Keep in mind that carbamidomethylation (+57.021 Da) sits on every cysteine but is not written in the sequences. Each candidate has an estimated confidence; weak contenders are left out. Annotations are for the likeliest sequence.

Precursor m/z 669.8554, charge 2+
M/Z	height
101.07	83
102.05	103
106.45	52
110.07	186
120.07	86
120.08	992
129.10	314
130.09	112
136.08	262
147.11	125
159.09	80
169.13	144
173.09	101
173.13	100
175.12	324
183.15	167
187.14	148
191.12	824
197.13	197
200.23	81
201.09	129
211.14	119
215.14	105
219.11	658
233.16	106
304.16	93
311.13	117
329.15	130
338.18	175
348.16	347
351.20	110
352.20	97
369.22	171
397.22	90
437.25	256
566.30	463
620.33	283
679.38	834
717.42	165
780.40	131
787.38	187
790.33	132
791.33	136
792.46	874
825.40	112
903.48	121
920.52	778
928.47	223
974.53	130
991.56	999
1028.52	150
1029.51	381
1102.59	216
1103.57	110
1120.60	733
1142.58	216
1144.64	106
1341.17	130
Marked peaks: y1 (175.12) | y2 (338.18) | y3 (437.25) | y4 (566.30) | y5 (679.38) | y6 (792.46) | y7 (920.52) | y8 (991.56) | y9 (1120.60) | b2 (219.11) | b3 (348.16) | y8-NH3 (974.53) | y9-H2O (1102.59) | y9-NH3 (1103.57) | a2 (191.12) | internal EA-CO (173.09) | internal EA (201.09) | internal EAQ-H2O (311.13) | internal EAQ (329.15) | immonium Q (101.07) | immonium E (102.05) | immonium F (120.08) | immonium Y (136.08)
Proposed peptide: AFEAQLLEVYR - almost certain, 99%
Modified residues: none; Molecular formula: C62H95N15O18; Calculated mass: 1337.6980 Da; Matched intensity: 65%; Bonds covered: 9 of 10; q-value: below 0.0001; Source protein: Nucleolar complex-associated protein 3 N-terminal domain-containing protein (TGME49_218070, A0A125YPZ6); Residues: 360-370; Taxon: Toxoplasma gondii; Observed mass: 1337.696 Da

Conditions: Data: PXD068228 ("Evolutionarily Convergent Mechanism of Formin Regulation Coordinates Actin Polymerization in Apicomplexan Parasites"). The sample material stems from Toxoplasma gondii ME49. The sample: strain: ME49; extract: in-gel tryptic digest. Enzymatic digestion was performed using trypsin. Measured on Orbitrap Eclipse.